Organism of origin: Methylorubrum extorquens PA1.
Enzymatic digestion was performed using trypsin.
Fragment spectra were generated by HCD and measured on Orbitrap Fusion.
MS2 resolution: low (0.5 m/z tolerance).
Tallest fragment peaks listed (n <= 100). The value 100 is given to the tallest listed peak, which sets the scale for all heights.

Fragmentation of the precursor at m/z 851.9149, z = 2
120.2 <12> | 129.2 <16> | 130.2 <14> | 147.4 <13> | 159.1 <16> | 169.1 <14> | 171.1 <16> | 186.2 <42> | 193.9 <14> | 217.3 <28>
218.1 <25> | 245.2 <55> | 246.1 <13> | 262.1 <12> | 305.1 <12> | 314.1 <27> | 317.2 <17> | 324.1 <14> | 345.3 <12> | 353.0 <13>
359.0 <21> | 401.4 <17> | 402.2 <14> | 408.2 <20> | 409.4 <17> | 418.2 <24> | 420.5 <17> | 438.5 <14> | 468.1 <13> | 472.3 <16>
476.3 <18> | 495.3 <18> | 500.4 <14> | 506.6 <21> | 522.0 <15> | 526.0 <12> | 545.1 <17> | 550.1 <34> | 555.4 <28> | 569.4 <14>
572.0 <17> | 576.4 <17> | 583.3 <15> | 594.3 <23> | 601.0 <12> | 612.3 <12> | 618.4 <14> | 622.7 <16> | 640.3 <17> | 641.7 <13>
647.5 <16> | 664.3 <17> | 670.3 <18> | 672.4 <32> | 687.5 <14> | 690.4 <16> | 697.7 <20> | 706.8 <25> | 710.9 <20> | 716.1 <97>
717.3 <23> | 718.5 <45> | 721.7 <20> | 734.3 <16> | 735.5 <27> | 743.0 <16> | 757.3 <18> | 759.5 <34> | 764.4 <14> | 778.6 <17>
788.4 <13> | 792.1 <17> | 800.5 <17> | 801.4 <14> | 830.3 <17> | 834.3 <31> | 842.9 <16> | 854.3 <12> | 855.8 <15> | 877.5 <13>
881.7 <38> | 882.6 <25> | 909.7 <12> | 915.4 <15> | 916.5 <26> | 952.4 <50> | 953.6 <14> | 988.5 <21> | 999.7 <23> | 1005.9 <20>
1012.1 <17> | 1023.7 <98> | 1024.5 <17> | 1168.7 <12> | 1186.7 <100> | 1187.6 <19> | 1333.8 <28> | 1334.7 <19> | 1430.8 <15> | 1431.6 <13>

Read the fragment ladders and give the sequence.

Precursor m/z 851.9149, charge 2+, neutral mass 1701.815 Da.

y series | from C-terminus | start H2O + H+ (19.018):
y(n) 317.2: +298.2 = a stretch that the mass alone does not identify
y(n) 418.2: +101.0 = T
y(n) 555.4: +137.2 = H
y(n) 718.5: +163.1 = Y
y(n) 881.7: +163.2 = Y
y(n) 952.4: +70.7 = A
y(n) 1023.7: +71.3 = A
y(n) 1186.7: +163.0 = Y
y(n) 1333.8: +147.1 = F
y(n) 1430.8: +97.0 = P
From the last y ion to the whole peptide (MH+): 272.0 = a stretch that the mass alone does not identify

Result: [272.0 Da]PFYAAYYHT[298.2 Da], incomplete where a mass is shown.

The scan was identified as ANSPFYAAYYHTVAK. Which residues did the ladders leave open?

272.0 Da is ANS, whose residues add up to 272.112.
298.2 Da is VAK, whose residues add up to 298.200.
Whole peptide: calculated 1701.815 Da, measured 1701.815.

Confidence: 99%
Annotated peaks: y3 (317.2); y4 (418.2); y5 (555.4); y6 (718.5); y7 (881.7); y8 (952.4); y9 (1023.7); y10 (1186.7); y11 (1333.8); y12 (1430.8); y12^2 (716.1); y13^2 (759.5); b2 (186.2); y1-H2O (129.2); b2-NH3 (169.1); b5-NH3 (500.4); a3 (245.2); precursor-H2O^2 (842.9); imm. F (120.2); y7 13C (882.6); y9 13C (1024.5); y10 13C (1187.6); y11 13C (1334.7)